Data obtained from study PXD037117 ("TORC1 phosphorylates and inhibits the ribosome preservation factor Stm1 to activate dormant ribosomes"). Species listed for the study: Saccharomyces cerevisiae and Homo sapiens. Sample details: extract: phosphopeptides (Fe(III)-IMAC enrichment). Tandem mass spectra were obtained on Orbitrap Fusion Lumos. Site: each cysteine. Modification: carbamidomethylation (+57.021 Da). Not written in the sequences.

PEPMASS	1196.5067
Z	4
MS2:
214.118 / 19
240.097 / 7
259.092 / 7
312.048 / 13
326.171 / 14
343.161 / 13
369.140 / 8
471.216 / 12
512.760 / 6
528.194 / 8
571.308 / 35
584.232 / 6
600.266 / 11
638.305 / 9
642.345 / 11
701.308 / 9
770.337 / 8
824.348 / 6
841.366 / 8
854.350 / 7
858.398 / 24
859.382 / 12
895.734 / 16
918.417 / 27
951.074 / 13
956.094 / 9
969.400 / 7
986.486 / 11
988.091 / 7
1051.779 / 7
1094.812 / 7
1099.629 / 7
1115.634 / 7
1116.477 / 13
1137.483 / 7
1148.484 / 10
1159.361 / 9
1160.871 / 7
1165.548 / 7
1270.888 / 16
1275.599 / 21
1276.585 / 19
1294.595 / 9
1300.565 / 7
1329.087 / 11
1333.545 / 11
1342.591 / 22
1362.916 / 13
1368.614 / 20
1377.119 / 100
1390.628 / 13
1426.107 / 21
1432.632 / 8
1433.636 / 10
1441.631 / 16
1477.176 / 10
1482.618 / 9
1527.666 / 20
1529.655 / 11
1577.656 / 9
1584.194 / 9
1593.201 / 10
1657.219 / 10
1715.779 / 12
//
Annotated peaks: none
What it could be: unknown
Precursor neutral mass: 4781.998 Da